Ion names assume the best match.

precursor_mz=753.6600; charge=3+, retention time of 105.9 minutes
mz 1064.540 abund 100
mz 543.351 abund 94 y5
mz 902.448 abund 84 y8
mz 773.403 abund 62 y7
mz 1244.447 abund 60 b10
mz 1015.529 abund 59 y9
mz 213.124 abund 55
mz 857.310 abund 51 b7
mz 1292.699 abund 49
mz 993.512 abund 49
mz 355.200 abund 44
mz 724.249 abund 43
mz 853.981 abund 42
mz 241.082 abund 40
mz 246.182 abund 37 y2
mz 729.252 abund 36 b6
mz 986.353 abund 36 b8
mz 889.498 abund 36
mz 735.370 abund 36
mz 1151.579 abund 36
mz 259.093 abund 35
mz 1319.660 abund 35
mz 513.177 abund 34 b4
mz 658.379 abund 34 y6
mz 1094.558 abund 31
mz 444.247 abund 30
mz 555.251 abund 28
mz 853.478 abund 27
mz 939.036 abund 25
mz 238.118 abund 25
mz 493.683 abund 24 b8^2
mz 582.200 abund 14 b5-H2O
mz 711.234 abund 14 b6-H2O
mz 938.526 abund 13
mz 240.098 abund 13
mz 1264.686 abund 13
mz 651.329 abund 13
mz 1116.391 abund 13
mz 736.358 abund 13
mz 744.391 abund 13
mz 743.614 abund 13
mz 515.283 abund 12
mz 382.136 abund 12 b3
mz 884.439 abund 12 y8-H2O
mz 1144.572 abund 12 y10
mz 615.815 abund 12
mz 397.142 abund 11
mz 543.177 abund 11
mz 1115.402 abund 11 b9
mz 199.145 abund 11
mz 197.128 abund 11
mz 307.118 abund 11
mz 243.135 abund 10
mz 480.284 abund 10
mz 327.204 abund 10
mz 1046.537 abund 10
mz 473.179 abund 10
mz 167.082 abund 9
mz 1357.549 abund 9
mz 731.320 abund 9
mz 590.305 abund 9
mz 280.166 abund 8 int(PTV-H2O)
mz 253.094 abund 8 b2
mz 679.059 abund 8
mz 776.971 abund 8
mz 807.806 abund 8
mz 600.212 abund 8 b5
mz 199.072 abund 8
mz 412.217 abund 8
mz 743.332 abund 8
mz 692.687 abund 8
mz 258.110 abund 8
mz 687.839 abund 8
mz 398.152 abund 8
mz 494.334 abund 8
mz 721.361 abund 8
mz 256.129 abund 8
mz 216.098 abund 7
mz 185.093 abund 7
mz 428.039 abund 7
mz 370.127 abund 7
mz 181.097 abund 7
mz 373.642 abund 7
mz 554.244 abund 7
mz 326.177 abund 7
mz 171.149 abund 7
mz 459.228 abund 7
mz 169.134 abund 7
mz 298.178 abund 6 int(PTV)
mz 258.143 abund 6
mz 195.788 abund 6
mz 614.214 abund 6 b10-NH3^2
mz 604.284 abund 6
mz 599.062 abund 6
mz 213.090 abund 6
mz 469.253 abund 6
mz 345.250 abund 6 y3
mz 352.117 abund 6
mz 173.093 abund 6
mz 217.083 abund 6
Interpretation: HDEMSEQEEELEDDPTVVK
How sure: 0.99
Other candidates: -
Modifications: none
Calculated mass: 2257.9533 Da
Precursor error: +2.2 ppm
Share of listed intensity explained: 37%
Cleavages seen: 15 of 18
Protein: Mitochondrial transcription rescue factor 1 (MTRES1, Q9P0P8)
Protein positions: 112-130
Order not shown by the fragments: H1-D2, P15-T16, V18-K19

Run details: The sample was taken from Homo sapiens. Sample details: material: glioblastoma cell line cells. Acquired with HCD fragmentation.